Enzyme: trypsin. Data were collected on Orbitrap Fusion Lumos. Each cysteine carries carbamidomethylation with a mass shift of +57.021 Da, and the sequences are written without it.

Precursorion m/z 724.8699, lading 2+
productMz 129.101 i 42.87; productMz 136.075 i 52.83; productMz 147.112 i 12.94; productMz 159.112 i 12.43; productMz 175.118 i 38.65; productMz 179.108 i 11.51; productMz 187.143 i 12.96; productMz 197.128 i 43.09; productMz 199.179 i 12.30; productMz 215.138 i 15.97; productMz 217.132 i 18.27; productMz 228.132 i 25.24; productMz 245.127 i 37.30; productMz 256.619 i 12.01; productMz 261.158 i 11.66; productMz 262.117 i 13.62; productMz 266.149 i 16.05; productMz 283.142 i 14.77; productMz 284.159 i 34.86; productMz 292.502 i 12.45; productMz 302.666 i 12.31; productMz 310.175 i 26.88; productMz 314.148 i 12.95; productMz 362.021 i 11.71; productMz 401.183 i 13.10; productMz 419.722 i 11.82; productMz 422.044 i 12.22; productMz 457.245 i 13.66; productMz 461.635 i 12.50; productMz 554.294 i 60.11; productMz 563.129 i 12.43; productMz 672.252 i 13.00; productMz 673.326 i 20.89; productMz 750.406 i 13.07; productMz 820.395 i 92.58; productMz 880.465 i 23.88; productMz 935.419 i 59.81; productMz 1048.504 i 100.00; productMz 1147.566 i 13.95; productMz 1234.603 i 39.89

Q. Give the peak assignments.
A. 136.08: immonium Y; 175.12: y1; 187.14: a2; 197.13: b2-H2O; 215.14: b2; 284.16: b3-H2O; 673.33: y5; 820.40: y6; 935.42: y7; 1048.50: y8; 1147.57: y9; 1234.60: y10

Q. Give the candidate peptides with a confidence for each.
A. LTSVLDFSYFTR (prob. 99%)